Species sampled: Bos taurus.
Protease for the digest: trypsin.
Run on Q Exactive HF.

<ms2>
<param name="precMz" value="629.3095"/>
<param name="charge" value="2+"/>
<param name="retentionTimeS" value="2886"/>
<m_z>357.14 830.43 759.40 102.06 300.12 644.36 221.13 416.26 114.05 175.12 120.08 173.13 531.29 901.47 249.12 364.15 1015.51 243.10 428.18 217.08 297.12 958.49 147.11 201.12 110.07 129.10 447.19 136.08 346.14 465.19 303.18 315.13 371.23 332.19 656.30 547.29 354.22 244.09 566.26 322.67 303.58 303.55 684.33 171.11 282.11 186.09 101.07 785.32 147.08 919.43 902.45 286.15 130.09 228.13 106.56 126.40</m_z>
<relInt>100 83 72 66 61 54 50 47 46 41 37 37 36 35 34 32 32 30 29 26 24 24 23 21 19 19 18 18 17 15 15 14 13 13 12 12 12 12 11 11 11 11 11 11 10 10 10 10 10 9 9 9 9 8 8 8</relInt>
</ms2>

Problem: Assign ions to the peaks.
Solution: y(1) +R = 175.12, y(2) +Q = 303.18, y(3) +I = 416.26, y(4) +D = 531.29, y(5) +L = 644.36, y(6) +D = 759.40, y(7) +A = 830.43, y(8) +A = 901.47, y(9) +G = 958.49, y(10) +G = 1015.51, b(1) +(ac)-A = 114.05, b(2) +E = 243.10, b(3) +G = 300.12, b(4) +G = 357.14, b(5) +A = 428.18, y(2)-NH3 = 286.15, b(3)-H2O = 282.11, internal-GGA = 186.09, internal-EGG = 244.09, internal-EGGA = 315.13, imm(Q) = 101.07, imm(E) = 102.06

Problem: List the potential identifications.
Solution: (ac)-AEGGAADLDIQR
Certainty: 99%

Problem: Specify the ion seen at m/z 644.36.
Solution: m/z 644.36 is assigned as y(5), that is, the last 5 residues (LDIQR), charge 1+.

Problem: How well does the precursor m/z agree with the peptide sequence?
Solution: Taking 629.3071 as the calculated m/z, the error equals +3.8 ppm.